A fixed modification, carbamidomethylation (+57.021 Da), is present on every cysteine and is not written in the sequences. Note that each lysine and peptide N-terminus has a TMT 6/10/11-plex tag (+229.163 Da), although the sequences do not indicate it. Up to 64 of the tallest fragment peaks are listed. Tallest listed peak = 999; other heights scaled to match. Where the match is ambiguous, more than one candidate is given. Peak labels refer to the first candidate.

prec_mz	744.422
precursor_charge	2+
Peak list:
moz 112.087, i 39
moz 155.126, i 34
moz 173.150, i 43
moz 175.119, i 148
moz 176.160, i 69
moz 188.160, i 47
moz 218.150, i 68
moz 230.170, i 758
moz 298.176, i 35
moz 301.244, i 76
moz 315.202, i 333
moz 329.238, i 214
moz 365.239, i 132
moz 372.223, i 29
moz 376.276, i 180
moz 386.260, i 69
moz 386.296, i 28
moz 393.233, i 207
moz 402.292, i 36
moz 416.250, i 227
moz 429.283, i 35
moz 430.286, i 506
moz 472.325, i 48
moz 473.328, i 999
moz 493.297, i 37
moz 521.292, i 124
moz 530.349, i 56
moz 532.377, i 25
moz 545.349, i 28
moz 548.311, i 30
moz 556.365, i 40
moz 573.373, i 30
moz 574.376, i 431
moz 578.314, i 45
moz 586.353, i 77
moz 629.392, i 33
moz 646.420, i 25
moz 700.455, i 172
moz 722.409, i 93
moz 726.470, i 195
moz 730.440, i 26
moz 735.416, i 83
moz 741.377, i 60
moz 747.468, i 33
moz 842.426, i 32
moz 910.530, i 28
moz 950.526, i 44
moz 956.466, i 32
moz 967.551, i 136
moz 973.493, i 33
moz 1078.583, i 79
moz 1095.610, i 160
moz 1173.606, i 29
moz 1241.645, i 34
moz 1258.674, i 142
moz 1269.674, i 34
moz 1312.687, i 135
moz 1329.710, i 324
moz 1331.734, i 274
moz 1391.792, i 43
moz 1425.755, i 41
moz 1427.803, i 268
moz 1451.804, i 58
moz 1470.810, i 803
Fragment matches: {"immonium R-NH3": 112.087, "y1": 175.119, "tag ion": 230.170, "a1": 365.239, "b1": 393.233, "a2": 493.297, "b2": 521.292, "y2": 532.377, "y7^2": 548.311, "b3": 578.314, "y3-NH3": 629.392, "y3": 646.420, "y4-NH3": 730.440, "prec-H2O^2": 735.416, "b4": 741.377, "y4": 747.468, "b5": 842.426, "y5": 910.530, "y6-NH3": 950.526, "b6": 956.466, "y6": 967.551, "y7-NH3": 1078.583, "y7": 1095.610}
First choice: YQGYTNKR [0.99]
PTMs: only the fixed ones; Cleavages seen: 7 of 7; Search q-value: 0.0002; Protein: Large ribosomal subunit protein uL23 (rplW, Q99S23); Location: 68-75; Precursor neutral mass: 1486.829 Da; Residues the ladder does not order: none

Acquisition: Sample origin: Staphylococcus aureus. The sample: tmt mix: ticagrelor doses and temperatures (2D thermal proteome profiling). Digest: trypsin. Instrument of acquisition: Q Exactive.